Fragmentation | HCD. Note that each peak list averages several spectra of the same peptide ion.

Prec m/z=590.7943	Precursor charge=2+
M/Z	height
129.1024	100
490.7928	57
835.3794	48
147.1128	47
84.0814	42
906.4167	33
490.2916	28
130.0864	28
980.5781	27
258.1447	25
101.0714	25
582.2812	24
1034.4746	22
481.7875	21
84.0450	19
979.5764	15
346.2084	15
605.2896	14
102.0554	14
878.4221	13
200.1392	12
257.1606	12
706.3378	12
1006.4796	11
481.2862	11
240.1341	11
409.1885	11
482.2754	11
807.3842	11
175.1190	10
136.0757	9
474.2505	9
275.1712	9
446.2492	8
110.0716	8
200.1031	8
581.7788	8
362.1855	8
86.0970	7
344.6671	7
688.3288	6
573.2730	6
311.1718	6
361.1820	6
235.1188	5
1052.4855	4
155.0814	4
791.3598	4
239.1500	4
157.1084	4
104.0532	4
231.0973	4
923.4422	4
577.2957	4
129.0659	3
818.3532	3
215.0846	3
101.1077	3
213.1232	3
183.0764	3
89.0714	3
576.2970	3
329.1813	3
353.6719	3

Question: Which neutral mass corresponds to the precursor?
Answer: Take the m/z, subtract 1.00728, multiply what remains by 2, and you get 1179.574 Da.

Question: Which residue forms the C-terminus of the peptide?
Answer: Lysine, symbol K.

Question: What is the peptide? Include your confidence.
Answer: RSMVMTEAQK
ID confidence: very strong

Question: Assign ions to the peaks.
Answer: 84.0450 E-H2O immonium | 84.0814 K-NH3 immonium | 101.0714 Q immonium | 101.1077 K immonium | 102.0554 E immonium | 104.0532 M immonium | 129.1024 y1-H2O | 130.0864 y1-NH3 | 147.1128 y1 | 257.1606 y2-H2O | 258.1447 y2-NH3 | 275.1712 y2 | 329.1813 y3-NH3 | 344.6671 b6-H2O++ | 346.2084 y3 | 353.6719 b6++ | 409.1885 b7-H2O++ | 446.2492 a4 | 474.2505 b4 | 576.2970 y5 | 577.2957 a5 | 582.2812 parent-NH3++ | 605.2896 b5 | 688.3288 b6-H2O | 706.3378 b6 | 807.3842 a7 | 818.3532 b7-NH3 | 835.3794 b7 | 878.4221 a8 | 906.4167 b8 | 1006.4796 a9 | 1034.4746 b9

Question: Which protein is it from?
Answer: ATP-dependent zinc metalloprotease FtsH (ftsH, P0AAI3), residues 399 to 408.

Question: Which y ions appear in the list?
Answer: y1, y2, y3 and y5.